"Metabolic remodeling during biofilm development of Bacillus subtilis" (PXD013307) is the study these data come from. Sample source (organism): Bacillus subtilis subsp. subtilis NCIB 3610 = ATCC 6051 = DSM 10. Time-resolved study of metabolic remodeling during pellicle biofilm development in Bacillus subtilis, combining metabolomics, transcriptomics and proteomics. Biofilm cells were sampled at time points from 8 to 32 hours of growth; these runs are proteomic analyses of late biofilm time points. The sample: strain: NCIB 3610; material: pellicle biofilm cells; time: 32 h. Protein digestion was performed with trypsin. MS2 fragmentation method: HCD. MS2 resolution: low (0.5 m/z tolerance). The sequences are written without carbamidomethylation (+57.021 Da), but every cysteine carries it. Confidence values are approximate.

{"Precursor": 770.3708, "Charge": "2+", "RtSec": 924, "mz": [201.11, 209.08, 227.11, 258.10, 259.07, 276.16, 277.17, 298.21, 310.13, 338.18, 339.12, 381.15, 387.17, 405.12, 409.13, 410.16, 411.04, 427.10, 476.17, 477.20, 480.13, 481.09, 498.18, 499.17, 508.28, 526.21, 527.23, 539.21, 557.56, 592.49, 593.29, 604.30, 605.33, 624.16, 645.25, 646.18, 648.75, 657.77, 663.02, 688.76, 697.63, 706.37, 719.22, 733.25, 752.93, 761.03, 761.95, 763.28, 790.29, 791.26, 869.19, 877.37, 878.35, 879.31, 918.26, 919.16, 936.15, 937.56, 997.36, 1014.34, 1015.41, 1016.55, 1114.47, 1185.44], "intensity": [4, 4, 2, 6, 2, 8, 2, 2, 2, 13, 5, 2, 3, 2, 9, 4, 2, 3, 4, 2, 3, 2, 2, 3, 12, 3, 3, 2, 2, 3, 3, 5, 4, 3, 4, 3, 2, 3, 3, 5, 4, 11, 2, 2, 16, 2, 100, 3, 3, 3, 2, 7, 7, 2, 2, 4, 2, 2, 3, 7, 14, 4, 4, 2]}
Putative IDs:
  EPEAVHSADKAEEK [99%]
Elemental formula: C64H102N18O26 | Theoretical neutral mass: 1538.7213 Da | Matched intensity: 28% | Bonds covered: 8 of 13 | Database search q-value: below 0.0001 | Source protein: Spore coat protein O (cotO, O31622) | Measured neutral mass: 1538.727 Da | Order not fixed by the main ion series: E1-A4, A8-D9, E13-K14
Interpreted peaks: 276.16 y2, 405.12 y3, 476.17 y4, 604.30 y5, 790.29 y7, 877.37 y8, 1014.34 y9, 427.10 b4, 526.21 b5, 258.10 y2-H2O, 387.17 y3-H2O, 997.36 y9-NH3, 209.08 b2-H2O, 338.18 b3-H2O, 409.13 b4-H2O, 508.28 b5-H2O, 645.25 b6-H2O, 410.16 b4-H2O iso1